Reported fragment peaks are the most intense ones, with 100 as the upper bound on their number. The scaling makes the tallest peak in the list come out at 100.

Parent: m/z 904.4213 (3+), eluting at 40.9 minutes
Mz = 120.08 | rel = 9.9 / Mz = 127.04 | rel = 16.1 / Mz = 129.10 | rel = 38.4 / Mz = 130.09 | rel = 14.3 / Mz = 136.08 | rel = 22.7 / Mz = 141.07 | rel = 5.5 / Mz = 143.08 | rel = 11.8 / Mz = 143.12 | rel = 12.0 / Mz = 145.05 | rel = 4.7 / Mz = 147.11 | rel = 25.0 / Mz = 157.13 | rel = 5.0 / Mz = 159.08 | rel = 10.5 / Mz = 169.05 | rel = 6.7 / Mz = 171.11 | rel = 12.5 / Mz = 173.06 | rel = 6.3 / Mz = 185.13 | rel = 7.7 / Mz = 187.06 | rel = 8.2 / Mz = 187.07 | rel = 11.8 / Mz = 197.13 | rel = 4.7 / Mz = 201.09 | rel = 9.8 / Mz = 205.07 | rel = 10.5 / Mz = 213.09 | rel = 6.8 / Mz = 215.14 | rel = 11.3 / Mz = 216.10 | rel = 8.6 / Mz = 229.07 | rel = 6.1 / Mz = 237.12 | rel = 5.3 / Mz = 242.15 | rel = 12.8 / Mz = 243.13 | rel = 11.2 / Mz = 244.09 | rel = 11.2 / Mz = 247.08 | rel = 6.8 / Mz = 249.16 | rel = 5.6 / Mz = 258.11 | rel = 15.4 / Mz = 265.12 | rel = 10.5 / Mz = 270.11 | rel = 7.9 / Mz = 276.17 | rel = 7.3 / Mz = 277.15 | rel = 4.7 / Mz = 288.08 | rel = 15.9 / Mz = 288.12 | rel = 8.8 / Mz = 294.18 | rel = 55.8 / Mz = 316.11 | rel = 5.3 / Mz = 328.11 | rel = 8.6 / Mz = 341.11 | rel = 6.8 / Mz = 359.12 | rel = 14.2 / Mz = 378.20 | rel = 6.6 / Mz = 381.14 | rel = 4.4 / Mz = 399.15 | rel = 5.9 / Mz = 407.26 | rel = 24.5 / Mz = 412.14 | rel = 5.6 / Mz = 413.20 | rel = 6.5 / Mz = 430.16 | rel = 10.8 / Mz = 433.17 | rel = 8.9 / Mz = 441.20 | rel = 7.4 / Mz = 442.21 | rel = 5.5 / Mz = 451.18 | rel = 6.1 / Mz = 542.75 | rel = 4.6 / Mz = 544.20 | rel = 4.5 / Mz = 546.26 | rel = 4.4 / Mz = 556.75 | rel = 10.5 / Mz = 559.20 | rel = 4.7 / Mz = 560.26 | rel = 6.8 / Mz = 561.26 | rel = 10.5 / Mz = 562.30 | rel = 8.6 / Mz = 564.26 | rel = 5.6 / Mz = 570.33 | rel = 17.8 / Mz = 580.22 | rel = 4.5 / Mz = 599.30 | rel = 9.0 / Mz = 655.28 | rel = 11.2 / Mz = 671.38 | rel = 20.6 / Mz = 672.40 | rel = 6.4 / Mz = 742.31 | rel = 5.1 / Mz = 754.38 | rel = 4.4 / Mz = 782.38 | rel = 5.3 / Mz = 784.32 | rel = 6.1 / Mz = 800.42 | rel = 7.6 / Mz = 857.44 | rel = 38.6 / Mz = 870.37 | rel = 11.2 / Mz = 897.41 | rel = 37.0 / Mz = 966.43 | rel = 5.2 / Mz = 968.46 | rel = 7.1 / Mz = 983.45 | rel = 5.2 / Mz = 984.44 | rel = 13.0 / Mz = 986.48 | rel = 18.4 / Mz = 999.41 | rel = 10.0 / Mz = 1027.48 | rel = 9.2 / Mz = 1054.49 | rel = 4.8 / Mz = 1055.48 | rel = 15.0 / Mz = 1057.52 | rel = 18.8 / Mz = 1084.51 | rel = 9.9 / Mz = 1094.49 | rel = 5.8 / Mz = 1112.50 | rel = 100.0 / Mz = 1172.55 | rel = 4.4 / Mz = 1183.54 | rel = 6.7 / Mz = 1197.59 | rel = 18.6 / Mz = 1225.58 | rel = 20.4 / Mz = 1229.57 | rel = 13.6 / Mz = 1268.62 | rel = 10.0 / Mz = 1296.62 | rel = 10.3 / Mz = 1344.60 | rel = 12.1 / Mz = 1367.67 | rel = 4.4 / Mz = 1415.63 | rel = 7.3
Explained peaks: 120.08 -> imm(F), 129.10 -> y1-H2O, 130.09 -> y1-NH3, 136.08 -> imm(Y), 141.07 -> internal-SA-H2O, 143.08 -> internal-AA, 143.12 -> internal-GL-CO, 147.11 -> y1, 157.13 -> internal-LA-CO, 159.08 -> internal-SA, 171.11 -> internal-GL, 173.06 -> internal-DG, 185.13 -> internal-LA, 187.07 -> internal-AD, 201.09 -> internal-AE, 215.14 -> a2, 216.10 -> internal-SAG, 237.12 -> internal-TY-CO, 242.15 -> internal-AGL, 243.13 -> b2, 244.09 -> internal-ADG, 258.11 -> internal-AAD, 265.12 -> internal-TY, 270.11 -> internal-GET-H2O, 276.17 -> y2-H2O, 277.15 -> y2-NH3, 288.08 -> internal-DGD, 288.12 -> internal-GET, 294.18 -> y2, 316.11 -> internal-DAE, 359.12 -> internal-ADGD, 378.20 -> a3, 407.26 -> y3, 451.18 -> internal-GETY, 556.75 -> b10^2, 562.30 -> b4, 570.33 -> y4, 671.38 -> y5, 754.38 -> a6, 782.38 -> b6, 800.42 -> y6, 857.44 -> y7, 897.41 -> b7, 966.43 -> b8-H2O, 968.46 -> y8-H2O, 984.44 -> b8, 986.48 -> y8, 1027.48 -> a9, 1055.48 -> b9, 1057.52 -> y9, 1084.51 -> a10, 1094.49 -> b10-H2O, 1112.50 -> b10, 1172.55 -> y10, 1197.59 -> a11, 1225.58 -> b11, 1229.57 -> y11, 1268.62 -> a12, 1296.62 -> b12, 1344.60 -> y12, 1367.67 -> b13, 1415.63 -> y13
Peptide: LEYRGYDSAGLAADGDAEGETYIFK
Estimated probability: 99%
PTMs: none
Chemical formula: C120H175N29O43
Calculated mass: 2710.2399 Da
Share of listed intensity explained: 77%
Bond coverage: 21 of 24

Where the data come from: The protease used was trypsin. These are HCD spectra acquired on Q Exactive.